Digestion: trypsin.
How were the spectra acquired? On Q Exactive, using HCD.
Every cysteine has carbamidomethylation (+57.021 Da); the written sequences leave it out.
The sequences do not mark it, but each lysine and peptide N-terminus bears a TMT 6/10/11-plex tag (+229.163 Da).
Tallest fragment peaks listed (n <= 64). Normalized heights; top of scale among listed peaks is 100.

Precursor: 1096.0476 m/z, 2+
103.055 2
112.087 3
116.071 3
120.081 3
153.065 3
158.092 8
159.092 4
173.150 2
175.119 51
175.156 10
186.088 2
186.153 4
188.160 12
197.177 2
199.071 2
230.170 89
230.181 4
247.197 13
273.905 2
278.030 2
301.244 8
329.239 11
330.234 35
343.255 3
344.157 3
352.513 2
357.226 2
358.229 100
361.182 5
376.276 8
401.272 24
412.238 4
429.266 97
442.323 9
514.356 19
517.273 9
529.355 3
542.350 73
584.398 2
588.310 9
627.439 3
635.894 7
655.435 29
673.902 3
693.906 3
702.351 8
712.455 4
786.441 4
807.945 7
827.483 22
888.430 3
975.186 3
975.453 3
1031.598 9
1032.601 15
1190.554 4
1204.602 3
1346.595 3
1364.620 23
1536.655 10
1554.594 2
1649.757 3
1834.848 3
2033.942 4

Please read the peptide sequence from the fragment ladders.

Precursor record: m/z 1096.0476 | charge 2+ | neutral mass 2190.081 Da.

Take water plus a proton (19.018) as the start and read the y series from the C-terminus:
y1 175.119: +156.101 = R
y ion 361.182: +186.063 = a gap that could be W, or A + D, or E + G
y ion 517.273: +156.091 = a gap that could be R, or G + V
y ion 588.310: +71.037 = A
y ion 702.351: +114.041 = N
y ion 888.430: +186.079 = W
y ion 1190.554: +302.124 = residues not identified by this step
y ion 1364.620: +174.066 = a mass that would fit S + S
y ion 1536.655: +172.035 = a gap that could be D + G
y ion 1649.757: +113.102 = L/I
Difference between MH+ and the last y ion: 541.33 = residues not identified by this step

From a start of one proton (1.007), the b ions read from the N-terminal end:
b1 358.229: +357.222 = Q with the terminal +229.16
b2 429.266: +71.037 = A
b3 542.350: +113.084 = L/I
b4 655.435: +113.085 = L/I
b5 712.455: +57.020 = G
b6 827.483: +115.028 = D

These steps get as far as QALLGD<174.066><302.124>WNA<156.091><186.063>R, leaving the gaps open. Mass does not tell L from I, so L stands for either.

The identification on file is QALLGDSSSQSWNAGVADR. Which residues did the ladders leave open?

The gap of 174.066 is SS, calculated 174.064.
The gap of 302.124 is SQS, calculated 302.123.
The gap of 156.091 is GV, calculated 156.090.
The gap of 186.063 is AD, calculated 186.064.
Whole peptide: calculated 2190.087 Da, measured 2190.081.

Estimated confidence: 0.99
Identified fragments: immonium R-NH3 112.087, y1-NH3 158.092, immonium W 159.092, y1 175.119, internal NA 186.088, whole tag 230.170, a1 330.234, y3-NH3 344.157, b1 358.229, y3 361.182, a2 401.272, b2-NH3 412.238, b2 429.266, a3 514.356, y5 517.273, b3 542.350, y6 588.310, a4 627.439, b4 655.435, y7 702.351, b5 712.455, b6 827.483, y8 888.430, y11 1190.554, y13 1364.620, y15 1536.655, y16 1649.757